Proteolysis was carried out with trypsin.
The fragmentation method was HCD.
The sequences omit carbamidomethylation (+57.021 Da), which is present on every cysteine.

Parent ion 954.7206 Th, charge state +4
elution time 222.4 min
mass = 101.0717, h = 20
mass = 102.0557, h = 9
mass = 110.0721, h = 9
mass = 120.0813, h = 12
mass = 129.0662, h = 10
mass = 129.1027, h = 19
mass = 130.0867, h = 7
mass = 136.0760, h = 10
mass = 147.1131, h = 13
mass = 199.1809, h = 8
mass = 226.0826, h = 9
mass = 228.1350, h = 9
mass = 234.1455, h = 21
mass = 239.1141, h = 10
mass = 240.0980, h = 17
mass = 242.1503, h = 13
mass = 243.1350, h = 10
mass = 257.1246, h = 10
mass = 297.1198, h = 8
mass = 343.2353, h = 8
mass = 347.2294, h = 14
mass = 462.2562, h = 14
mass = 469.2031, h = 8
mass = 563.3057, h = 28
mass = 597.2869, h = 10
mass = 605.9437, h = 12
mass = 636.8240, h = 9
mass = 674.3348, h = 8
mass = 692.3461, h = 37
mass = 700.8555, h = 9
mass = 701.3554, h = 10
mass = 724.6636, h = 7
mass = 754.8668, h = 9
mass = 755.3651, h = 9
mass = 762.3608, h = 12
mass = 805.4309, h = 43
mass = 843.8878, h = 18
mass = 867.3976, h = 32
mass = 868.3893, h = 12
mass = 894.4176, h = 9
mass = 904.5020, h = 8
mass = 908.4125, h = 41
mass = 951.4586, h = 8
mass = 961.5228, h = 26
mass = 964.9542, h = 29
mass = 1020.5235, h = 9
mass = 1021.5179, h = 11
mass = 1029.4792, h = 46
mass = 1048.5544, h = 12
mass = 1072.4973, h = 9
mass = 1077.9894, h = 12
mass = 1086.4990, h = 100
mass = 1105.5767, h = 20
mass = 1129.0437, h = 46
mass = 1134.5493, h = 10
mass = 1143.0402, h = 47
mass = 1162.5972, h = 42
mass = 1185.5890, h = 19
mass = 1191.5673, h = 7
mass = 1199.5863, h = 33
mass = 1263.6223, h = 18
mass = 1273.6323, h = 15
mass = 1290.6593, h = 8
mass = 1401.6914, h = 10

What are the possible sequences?
HREELSDYEERIEELENLLQQGGSGVIETDLSK
Est. probability: 0.99
Not ruled out: none

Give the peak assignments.
| m/z | ion |
|---|---|
| 101.07 | imm. Q |
| 102.06 | imm. E |
| 110.07 | imm. H |
| 129.10 | y1-H2O |
| 130.09 | y1-NH3 |
| 136.08 | imm. Y |
| 147.11 | y1 |
| 228.14 | internal NL |
| 234.15 | y2 |
| 242.15 | internal LQ |
| 243.14 | internal EL |
| 257.12 | internal QQ |
| 347.23 | y3 |
| 462.26 | y4 |
| 563.31 | y5 |
| 605.94 | b14(3+) |
| 636.82 | y13-H2O(2+) |
| 674.33 | y6-H2O |
| 692.35 | y6 |
| 700.86 | y14-H2O(2+) |
| 701.36 | y14-H2O(2+) M+1 |
| 724.66 | b17(3+) |
| 762.36 | b18(3+) |
| 805.43 | y7 |
| 843.89 | b13(2+) |
| 867.40 | b7 |
| 904.50 | y8 |
| 908.41 | b14(2+) |
| 961.52 | y9 |
| 964.95 | b15(2+) |
| 1029.48 | b16(2+) |
| 1048.55 | y10 |
| 1077.99 | b17-NH3(2+) |
| 1086.50 | b17(2+) |
| 1105.58 | y11 |
| 1143.04 | b18(2+) |
| 1162.60 | y12 |
| 1199.59 | b19(2+) |
| 1263.62 | b20(2+) |
| 1273.63 | y13-NH3 |
| 1290.66 | y13 |
| 1401.69 | y14-NH3 |